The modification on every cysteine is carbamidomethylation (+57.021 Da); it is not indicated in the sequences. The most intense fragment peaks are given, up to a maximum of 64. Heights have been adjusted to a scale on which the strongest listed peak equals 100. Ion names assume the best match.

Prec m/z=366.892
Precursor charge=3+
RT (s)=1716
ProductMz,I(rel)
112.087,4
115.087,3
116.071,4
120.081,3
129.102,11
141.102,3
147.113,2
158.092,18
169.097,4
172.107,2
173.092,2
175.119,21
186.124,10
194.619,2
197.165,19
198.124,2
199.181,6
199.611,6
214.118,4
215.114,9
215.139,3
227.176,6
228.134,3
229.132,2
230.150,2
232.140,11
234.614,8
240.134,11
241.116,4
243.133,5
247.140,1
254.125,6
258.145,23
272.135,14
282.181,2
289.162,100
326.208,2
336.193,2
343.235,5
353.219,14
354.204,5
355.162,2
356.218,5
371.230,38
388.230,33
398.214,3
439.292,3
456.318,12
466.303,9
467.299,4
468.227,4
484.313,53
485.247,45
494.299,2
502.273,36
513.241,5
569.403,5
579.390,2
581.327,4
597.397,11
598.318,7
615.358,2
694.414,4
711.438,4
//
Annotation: 175.119 (y1), 232.140 (y2), 289.162 (y3), 388.230 (y4), 194.619 (y4++), 502.273 (y5), 615.358 (y6), 258.145 (b2), 371.230 (b3), 484.313 (b4), 597.397 (b5), 711.438 (b6), 158.092 (y1-NH3), 215.114 (y2-NH3), 272.135 (y3-NH3), 485.247 (y5-NH3), 240.134 (b2-H2O), 241.116 (b2-NH3), 353.219 (b3-H2O), 354.204 (b3-NH3), 466.303 (b4-H2O), 579.390 (b5-H2O), 694.414 (b6-NH3), 230.150 (a2), 343.235 (a3), 456.318 (a4), 569.403 (a5), 186.124 (internal NV-CO), 199.181 (internal IL-CO), 214.118 (internal NV), 215.139 (internal EI-CO), 227.176 (internal IL), 228.134 (internal IN), 243.133 (internal EI), 356.218 (internal EIL), 112.087 (imm. R-NH3)
Match: KEILINVGGR
How sure: 0.99
Also possible: none close
Modified residues: none | Molecular formula: C48H87N15O14 | Calculated monoisotopic mass: 1097.6557 Da | Order not fixed by the main ion series: K1-E2

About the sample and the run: Conditions of this sample: run type: standard. Fragmentation mode: HCD. The peptides are synthetic standards.